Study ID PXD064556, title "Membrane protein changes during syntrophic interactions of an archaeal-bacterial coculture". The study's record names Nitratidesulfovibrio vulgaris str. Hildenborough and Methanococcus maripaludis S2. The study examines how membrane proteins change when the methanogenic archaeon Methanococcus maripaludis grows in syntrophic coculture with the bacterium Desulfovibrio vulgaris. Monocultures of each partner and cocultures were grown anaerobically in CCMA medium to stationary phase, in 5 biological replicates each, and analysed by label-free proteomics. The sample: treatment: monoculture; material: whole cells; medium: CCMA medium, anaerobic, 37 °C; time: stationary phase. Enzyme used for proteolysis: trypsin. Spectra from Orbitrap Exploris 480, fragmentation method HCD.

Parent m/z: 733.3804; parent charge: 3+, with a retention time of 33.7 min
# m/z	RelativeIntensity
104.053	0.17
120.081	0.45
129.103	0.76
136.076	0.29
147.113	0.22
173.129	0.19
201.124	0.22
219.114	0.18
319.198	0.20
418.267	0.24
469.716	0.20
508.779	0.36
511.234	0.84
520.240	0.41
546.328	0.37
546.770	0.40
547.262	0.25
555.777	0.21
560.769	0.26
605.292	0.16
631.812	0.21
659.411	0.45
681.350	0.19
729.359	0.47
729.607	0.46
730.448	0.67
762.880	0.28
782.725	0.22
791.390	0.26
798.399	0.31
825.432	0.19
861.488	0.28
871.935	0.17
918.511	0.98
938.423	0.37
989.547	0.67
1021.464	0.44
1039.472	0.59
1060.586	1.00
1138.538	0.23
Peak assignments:
  147.113 y1
  319.198 y3
  418.267 y4
  546.328 y5
  659.411 y6
  730.448 y7
  861.488 y8
  918.511 y9
  989.547 y10
  1060.586 y11
  798.399 y16^2+
  219.114 b2
  791.390 b7
  938.423 b8
  469.716 b8^2+
  1039.472 b9
  520.240 b9^2+
  1138.538 b10
  605.292 b11^2+
  129.103 y1-H2O
  201.124 y2-NH3
  1021.464 b9-H2O
  511.234 b9-H2O^2+
  560.769 b10-H2O^2+
  631.812 b12-H2O^2+
  104.053 immonium M
  120.081 immonium F
Rank 1: FAIRDMGM[Oxidation]TVAAGMAIQVTAK
Certainty: 75%
Next best: FAIRDM[Oxidation]GMTVAAGMAIQVTAK 20%
The doubt is over which residue is modified.
Protein: Elongation factor 1-alpha (tuf, Q6LXI1); Position in protein: 406-426; Protein's organism: Methanococcus maripaludis; Measured neutral mass: 2197.119 Da